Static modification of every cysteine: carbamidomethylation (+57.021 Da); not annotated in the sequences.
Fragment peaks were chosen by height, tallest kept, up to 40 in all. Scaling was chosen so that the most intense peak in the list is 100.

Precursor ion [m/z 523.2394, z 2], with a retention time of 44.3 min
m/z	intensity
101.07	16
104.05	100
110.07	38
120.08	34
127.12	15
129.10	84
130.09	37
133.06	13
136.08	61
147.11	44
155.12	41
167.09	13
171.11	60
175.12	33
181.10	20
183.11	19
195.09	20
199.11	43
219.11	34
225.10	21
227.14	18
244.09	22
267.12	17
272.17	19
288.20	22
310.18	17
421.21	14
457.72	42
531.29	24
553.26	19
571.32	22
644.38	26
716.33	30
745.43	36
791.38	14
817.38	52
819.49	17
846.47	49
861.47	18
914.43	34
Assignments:
y1: 147.11
y2: 310.18
y4: 553.26
y5: 716.33
y6: 817.38
y7: 914.43
y7^2+: 457.72
y1-18: 129.10
y1-17: 130.09
y3-17: 421.21
immonium Q: 101.07
immonium M: 104.05
immonium Y: 136.08
Putative peptide: MPTYDQYK 0.99
Modifications: none
Mass error: +5.4 ppm
Share of listed intensity explained: 44%
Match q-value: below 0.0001
Taxon: Candida albicans
Looks chimeric with: TPTTLINER, 2+, precursor 522.79. Ions: y1 175.12, b2 199.11, y4 531.29, y5 644.38, y6 745.43, y7 846.47

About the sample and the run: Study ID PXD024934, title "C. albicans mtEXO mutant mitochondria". Organism: Candida albicans. Isolated mitochondria; filter-aided sample preparation with trypsin digestion on 30 kDa spin filters; LC-MS/MS on an LTQ Orbitrap Elite. Enzymatic digestion was performed using trypsin. How were the spectra acquired? On LTQ Orbitrap Elite, using HCD.